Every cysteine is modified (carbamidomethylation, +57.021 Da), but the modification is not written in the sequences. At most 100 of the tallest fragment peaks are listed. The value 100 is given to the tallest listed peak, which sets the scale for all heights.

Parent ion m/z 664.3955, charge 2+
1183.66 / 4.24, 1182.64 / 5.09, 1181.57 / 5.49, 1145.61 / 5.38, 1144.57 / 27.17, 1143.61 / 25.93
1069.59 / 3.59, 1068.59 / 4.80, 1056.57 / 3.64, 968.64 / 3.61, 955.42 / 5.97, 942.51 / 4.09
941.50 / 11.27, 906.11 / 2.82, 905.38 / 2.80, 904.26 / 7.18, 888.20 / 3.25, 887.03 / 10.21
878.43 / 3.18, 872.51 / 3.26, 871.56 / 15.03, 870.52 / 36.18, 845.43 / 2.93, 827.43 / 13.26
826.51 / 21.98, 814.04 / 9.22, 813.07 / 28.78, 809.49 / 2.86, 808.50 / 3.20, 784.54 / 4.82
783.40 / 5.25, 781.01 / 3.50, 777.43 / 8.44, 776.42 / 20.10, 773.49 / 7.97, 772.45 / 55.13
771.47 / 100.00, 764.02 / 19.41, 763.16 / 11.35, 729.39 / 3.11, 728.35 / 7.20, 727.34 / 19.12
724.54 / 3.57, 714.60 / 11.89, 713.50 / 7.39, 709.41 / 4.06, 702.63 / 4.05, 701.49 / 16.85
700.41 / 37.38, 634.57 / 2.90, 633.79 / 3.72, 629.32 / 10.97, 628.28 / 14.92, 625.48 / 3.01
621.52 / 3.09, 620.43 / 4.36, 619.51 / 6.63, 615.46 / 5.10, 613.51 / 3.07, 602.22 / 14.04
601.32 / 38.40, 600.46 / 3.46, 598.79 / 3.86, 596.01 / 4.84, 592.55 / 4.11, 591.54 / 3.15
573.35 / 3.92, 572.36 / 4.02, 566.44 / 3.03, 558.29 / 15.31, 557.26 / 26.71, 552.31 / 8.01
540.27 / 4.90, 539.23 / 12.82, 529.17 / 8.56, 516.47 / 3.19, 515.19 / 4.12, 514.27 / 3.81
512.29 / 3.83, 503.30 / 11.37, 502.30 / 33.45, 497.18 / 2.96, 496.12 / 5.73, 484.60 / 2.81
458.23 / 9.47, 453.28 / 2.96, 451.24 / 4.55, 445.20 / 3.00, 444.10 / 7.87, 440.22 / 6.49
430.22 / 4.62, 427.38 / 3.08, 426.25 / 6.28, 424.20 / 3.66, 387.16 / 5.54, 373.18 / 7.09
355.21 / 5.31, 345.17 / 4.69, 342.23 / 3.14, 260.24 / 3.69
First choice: AISDAVAVVEILK [99%]
Mods: none
Intensity explained: 60%
Backbone bonds with an ion: 11 of 12
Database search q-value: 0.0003
Precursor neutral mass: 1326.776 Da
Residues whose order the peaks leave open: A1-I2
Marked peaks:
260.24 → y2
355.21 → y3-H2O
373.18 → y3
387.16 → b4
430.22 → a5
440.22 → b5-H2O
458.23 → b5
502.30 → y4
503.30 → y4 iso1
539.23 → b6-H2O
540.27 → b6-H2O iso1
557.26 → b6
601.32 → y5
602.22 → y5 iso1
628.28 → b7
700.41 → y6
701.49 → y6 iso1
709.41 → b8-H2O
727.34 → b8
728.35 → b8 iso1
771.47 → y7
772.45 → y7 iso1
808.50 → b9-H2O
826.51 → b9
827.43 → b9 iso1
870.52 → y8
871.56 → y8 iso1
941.50 → y9
942.51 → y9 iso1
955.42 → b10
1056.57 → y10
1068.59 → b11
1069.59 → b11 iso1
1143.61 → y11
1181.57 → b12
1182.64 → b12 iso1

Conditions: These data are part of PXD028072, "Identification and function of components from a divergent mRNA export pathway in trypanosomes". Origin (species): Trypanosoma cruzi Dm28c. Sample conditions: strain: Dm28c; treatment: pull-down bait TcSub2. Proteolysis: trypsin. Spectrometer: LTQ Orbitrap XL ETD. Low-resolution MS/MS; allow 0.5 m/z on fragment masses.